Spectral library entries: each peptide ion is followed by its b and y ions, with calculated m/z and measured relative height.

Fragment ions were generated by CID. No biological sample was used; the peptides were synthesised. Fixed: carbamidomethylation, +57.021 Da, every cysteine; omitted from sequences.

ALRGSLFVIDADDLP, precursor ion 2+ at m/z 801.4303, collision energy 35
344.1816 ... 20 y3
530.2457 ... 100 y5
598.3671 ... 40 b6
629.8431 ... 40 b12(2+)
645.2726 ... 40 y6
687.3566 ... 750 b13(2+)
743.8986 ... 1000 b14(2+)
745.4355 ... 270 b7
758.3567 ... 80 y7
765.9117 ... 20 y14(2+)
844.5040 ... 100 b8
857.4251 ... 20 y8
957.5880 ... 170 b9
1072.6150 ... 40 b10
1143.6521 ... 30 b11
1258.6790 ... 20 b12
1373.7059 ... 70 b13
1486.7900 ... 80 b14

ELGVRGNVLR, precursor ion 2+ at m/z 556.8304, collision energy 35
175.1190 ... 110 y1
243.1339 ... 20 b2
288.2030 ... 30 y2
387.2714 ... 20 y3
399.2238 ... 20 b4
407.2563 ... 10 y7(2+)
435.7670 ... 30 y8(2+)
492.3091 ... 1000 y9(2+)
501.3144 ... 30 y4
558.3358 ... 10 y5
726.3893 ... 20 b7
825.4577 ... 100 b8
938.5418 ... 260 b9

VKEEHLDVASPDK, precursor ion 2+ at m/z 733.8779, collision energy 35
228.1707 ... 108 b2
262.1397 ... 65 y2
357.2133 ... 194 b3
359.1925 ... 796 y3
368.7030 ... 32 b6(2+)
422.7242 ... 11 y8(2+)
446.2245 ... 559 y4
486.2558 ... 140 b4
491.2536 ... 129 y9(2+)
511.2693 ... 21 b9(2+)
517.2617 ... 323 y5
554.7853 ... 75 b10(2+)
555.7749 ... 43 y10(2+)
603.3117 ... 43 b11(2+)
616.3301 ... 936 y6
620.2962 ... 430 y11(2+)
623.3148 ... 441 b5
660.8251 ... 516 b12(2+)
684.3437 ... 946 y12(2+)
736.3988 ... 32 b6
844.4411 ... 645 y8
851.4258 ... 860 b7
950.4942 ... 527 b8
981.5000 ... 979 y9
1021.5313 ... 957 b9
1108.5634 ... 957 b10
1110.5426 ... 634 y10
1205.6161 ... 32 b11
1239.5852 ... 1000 y11
1320.6431 ... 387 b12

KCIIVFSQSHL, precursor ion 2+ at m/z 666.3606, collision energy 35
269.1608 ... 240 y2
289.1329 ... 100 b2
356.1928 ... 110 y3
359.6796 ... 30 y6(2+)
381.2226 ... 60 b6(2+)
402.2169 ... 150 b3
424.7386 ... 110 b7(2+)
484.2514 ... 70 y4
515.3010 ... 240 b4
522.2979 ... 10 y9(2+)
532.2839 ... 30 b9(2+)
571.2834 ... 490 y5
600.8134 ... 580 b10(2+)
602.3132 ... 190 y10(2+)
614.3694 ... 490 b5
718.3519 ... 1000 y6
761.4379 ... 300 b6
817.4203 ... 940 y7
848.4698 ... 90 b7
930.5043 ... 810 y8
976.5284 ... 160 b8
1043.5884 ... 550 y9
1063.5604 ... 250 b9
1200.6194 ... 10 b10
1203.6190 ... 890 y10

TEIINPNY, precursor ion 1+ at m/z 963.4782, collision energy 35
296.1241 ... 50 y2
344.1816 ... 100 b3
393.1768 ... 1000 y3
457.2657 ... 90 b4
507.2198 ... 690 y4
571.3086 ... 990 b5
620.3038 ... 110 y5
668.3614 ... 110 b6
782.4043 ... 370 b7

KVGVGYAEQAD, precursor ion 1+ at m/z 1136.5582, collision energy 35
384.2605 ... 10 b4
441.2820 ... 20 b5
462.1831 ... 30 y4
533.2202 ... 30 y5
604.3453 ... 140 b6
675.3824 ... 190 b7
696.2835 ... 30 y6
753.3050 ... 90 y7
804.4250 ... 500 b8
852.3734 ... 40 y8
909.3948 ... 290 y9
932.4836 ... 530 b9
1003.5208 ... 1000 b10
1008.4633 ... 230 y10

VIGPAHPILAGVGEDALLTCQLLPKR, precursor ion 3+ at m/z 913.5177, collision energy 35
393.2371 ... 10 b8(2+)
400.2667 ... 310 y3
457.7657 ... 20 y7(2+)
508.2895 ... 40 y8(2+)
513.3508 ... 180 y4
563.3426 ... 20 b12(2+)
564.8315 ... 70 y9(2+)
575.3300 ... 190 b6
621.3735 ... 30 y10(2+)
626.4348 ... 60 y5
656.8921 ... 90 y11(2+)
672.3828 ... 20 b7
713.8881 ... 40 b15(2+)
714.4056 ... 80 y12(2+)
749.4066 ... 150 b16(2+)
754.4934 ... 70 y6
778.9269 ... 20 y13(2+)
785.4669 ... 60 b8
805.9487 ... 60 b17(2+)
807.4376 ... 30 y14(2+)
856.9718 ... 50 y15(2+)
862.4907 ... 70 b18(2+)
885.4825 ... 180 y16(2+)
898.5509 ... 70 b9
969.5880 ... 70 b10
977.5432 ... 80 y18(2+)
993.0298 ... 30 b20(2+)
1015.5717 ... 280 y8
1026.6095 ... 60 b11
1034.0852 ... 30 y19(2+)
1057.0592 ... 100 b21(2+)
1082.6116 ... 1000 y20(2+)
1113.6012 ... 220 b22(2+)
1125.6779 ... 60 b12
1128.6558 ... 200 y9
1151.1410 ... 160 y21(2+)
1170.1432 ... 130 b23(2+)
1182.6993 ... 40 b13
1186.6595 ... 30 y22(2+)
1218.6696 ... 10 b24(2+)
1235.1859 ... 30 y23(2+)
1241.7399 ... 70 y10
1263.6967 ... 170 y24(2+)
1282.7170 ... 30 b25(2+)
1311.7419 ... 10 b14
1312.7770 ... 40 y11
1426.7689 ... 40 b15
1427.8040 ... 40 y12
1497.8060 ... 30 b16
1610.8900 ... 40 b17
1613.8679 ... 20 y14
1723.9741 ... 20 b18

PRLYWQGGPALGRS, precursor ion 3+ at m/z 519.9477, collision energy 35
254.1611 ... 30 b2
262.1510 ... 20 y2
300.6768 ... 980 y6(2+)
319.1725 ... 550 y3
329.1876 ... 210 y7(2+)
357.6983 ... 120 y8(2+)
358.6976 ... 210 b5(2+)
367.2452 ... 160 b3
421.7276 ... 80 y9(2+)
422.7269 ... 670 b6(2+)
432.2565 ... 390 y4
451.2376 ... 210 b7(2+)
479.7483 ... 500 b8(2+)
503.2936 ... 270 y5
528.2747 ... 20 b9(2+)
530.3085 ... 130 b4
563.7933 ... 320 b10(2+)
596.2989 ... 40 y11(2+)
600.3464 ... 1000 y6
620.3353 ... 310 b11(2+)
648.8460 ... 30 b12(2+)
652.8409 ... 80 y12(2+)
657.3679 ... 210 y7
714.3893 ... 900 y8
716.3879 ... 220 b5
726.8966 ... 120 b13(2+)
730.8915 ... 20 y13(2+)
842.4479 ... 30 y9
844.4464 ... 180 b6
901.4679 ... 110 b7
958.4894 ... 290 b8